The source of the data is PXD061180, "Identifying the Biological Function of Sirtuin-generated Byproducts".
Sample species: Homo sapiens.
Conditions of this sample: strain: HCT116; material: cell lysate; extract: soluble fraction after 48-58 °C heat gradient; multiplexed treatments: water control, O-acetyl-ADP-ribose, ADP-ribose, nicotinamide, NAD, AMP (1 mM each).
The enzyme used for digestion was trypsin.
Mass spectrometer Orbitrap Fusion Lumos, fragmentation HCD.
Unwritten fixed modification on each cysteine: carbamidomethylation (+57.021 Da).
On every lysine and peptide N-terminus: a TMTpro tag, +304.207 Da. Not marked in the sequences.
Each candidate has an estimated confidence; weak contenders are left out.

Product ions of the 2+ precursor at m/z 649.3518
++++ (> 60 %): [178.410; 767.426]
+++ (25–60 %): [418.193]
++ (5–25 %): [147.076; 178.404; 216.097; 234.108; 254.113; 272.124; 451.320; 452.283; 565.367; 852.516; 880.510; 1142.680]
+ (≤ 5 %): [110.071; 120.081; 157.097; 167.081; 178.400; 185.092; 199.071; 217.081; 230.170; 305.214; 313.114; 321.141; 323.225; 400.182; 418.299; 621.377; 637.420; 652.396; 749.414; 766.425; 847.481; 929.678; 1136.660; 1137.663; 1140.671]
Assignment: FLSDIPSSQ [0.99]
PTMs: only the fixed ones
Formula: C52[13C]7H93N11[15N]2O19
Error: +0.3 ppm
Bonds covered: 8 of 8
Protein: Ethanolamine kinase 1 (ETNK1, Q9HBU6)
Protein positions: 276-284
Cleavage: one end was not made by the enzyme
Order not shown by the fragments: none
Annotated peaks: 120.081 is F immonium | 147.076 is y1 | 157.097 is internal-PS-CO | 167.081 is internal-PS-H2O | 185.092 is internal-PS | 216.097 is y2-H2O | 217.081 is y2-NH3 | 234.108 is y2 | 254.113 is internal-PSS-H2O | 272.124 is internal-PSS | 305.214 is whole tag | 321.141 is y3 | 400.182 is y4-H2O | 418.193 is y4 | 452.283 is b1 | 565.367 is b2 | 652.396 is b3 | 749.414 is b4-H2O | 767.426 is b4 | 852.516 is a5 | 880.510 is b5